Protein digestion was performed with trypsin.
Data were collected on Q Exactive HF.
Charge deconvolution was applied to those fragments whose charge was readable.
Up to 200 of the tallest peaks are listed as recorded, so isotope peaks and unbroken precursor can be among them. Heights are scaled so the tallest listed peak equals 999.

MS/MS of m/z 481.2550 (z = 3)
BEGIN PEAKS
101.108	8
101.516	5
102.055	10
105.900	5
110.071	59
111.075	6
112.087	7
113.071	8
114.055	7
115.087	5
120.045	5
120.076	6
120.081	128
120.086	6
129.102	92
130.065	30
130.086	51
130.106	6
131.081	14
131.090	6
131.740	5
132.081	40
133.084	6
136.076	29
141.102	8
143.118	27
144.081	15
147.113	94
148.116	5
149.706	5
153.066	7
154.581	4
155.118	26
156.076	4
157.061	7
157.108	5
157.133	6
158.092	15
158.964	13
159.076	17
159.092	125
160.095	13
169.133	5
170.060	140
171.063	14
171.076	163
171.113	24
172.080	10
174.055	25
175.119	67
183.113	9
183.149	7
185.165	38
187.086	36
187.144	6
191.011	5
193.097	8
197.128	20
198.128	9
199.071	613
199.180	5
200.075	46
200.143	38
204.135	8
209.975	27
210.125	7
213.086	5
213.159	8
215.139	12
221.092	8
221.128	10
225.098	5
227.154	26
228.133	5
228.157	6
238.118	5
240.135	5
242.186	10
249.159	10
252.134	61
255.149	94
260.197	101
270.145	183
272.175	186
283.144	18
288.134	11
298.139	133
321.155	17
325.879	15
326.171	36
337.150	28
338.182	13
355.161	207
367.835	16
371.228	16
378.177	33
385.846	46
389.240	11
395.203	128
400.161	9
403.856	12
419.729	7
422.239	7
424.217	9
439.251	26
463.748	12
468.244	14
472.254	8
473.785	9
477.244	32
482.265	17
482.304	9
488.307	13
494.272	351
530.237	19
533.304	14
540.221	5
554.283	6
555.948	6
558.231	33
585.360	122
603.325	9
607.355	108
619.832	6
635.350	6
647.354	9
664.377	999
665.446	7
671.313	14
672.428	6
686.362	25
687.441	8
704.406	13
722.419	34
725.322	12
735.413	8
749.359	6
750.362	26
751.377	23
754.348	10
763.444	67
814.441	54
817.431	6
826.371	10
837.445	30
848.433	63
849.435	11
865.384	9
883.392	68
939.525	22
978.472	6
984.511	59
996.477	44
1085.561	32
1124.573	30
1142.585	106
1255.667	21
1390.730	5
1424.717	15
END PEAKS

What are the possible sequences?
WIGTFDHPVEIK, near certain

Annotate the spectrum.
101.108 immonium K
102.055 immonium E
110.071 immonium H
111.075 immonium H 13C
120.081 immonium F
129.102 y1-H2O
130.086 y1-NH3
130.106 y1-H2O 13C
131.090 y1-NH3 13C
147.113 y1
148.116 y1 13C
159.092 immonium W
160.095 immonium W 13C
242.186 y2-H2O
260.197 y2
272.175 a2
326.171 int. PVE
371.228 y3-H2O
389.240 y3
400.161 int. FDH
439.251 int. PVEI
488.307 y4
585.360 y5
704.406 y6-H2O
722.419 y6
837.445 y7
984.511 y8
1085.561 y9
1124.573 y10-H2O
1142.585 y10
1255.667 y11

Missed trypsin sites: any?
No, none.